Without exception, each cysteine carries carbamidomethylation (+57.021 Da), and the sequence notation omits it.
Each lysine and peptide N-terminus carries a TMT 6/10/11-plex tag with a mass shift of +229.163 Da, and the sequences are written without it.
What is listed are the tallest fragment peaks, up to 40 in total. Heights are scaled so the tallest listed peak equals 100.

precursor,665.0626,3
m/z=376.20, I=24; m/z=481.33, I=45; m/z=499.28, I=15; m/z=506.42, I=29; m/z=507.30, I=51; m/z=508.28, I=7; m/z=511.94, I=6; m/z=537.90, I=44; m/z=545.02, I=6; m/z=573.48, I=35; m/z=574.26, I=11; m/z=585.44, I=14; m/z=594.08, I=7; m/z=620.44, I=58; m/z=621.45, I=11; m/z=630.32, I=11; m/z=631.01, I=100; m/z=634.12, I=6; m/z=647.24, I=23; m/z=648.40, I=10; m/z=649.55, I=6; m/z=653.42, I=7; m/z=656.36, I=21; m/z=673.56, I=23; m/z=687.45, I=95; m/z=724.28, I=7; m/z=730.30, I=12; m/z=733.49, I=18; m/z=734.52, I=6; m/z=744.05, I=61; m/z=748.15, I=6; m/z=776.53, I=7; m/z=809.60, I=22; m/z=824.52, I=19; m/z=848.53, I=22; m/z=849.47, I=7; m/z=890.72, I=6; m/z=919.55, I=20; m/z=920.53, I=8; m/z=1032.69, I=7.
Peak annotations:
376.20	y1+
507.30	y2+
620.44	y3+
733.49	y4+
848.53	y5+
919.55	y6+
1032.69	y7+
585.44	y8++
748.15	y11++
824.52	b6+
537.90	b8++
573.48	b9++
631.01	b10++
687.45	b11++
744.05	b12++
809.60	b13++
481.33	b7++ or b3-H2O+
499.28	b3+ or y11+++
508.28	y2+ isotope
621.45	y3+ isotope
734.52	y4+ isotope
849.47	y5+ isotope
920.53	y6+ isotope
Likeliest peptide: GLVPPMHLADILMK, probability 0.99
Error: -0.5 ppm; Explained intensity: 78%; Cleavages seen: 9 of 13; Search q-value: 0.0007; Source protein: Protein RRP5 homolog (PDCD11, Q14690); Protein positions: 478-491; Measured neutral mass: 1992.166 Da

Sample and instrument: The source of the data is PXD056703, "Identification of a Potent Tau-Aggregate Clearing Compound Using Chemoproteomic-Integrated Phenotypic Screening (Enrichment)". Species of origin: Homo sapiens. The sample: strain: SH-SY5Y; material: cell lysate; extract: streptavidin enrichment of probe-labelled proteins. Digest: trypsin. MS instrument: Orbitrap Fusion Lumos | fragmentation: CID. Fragment tolerance: 0.5 m/z.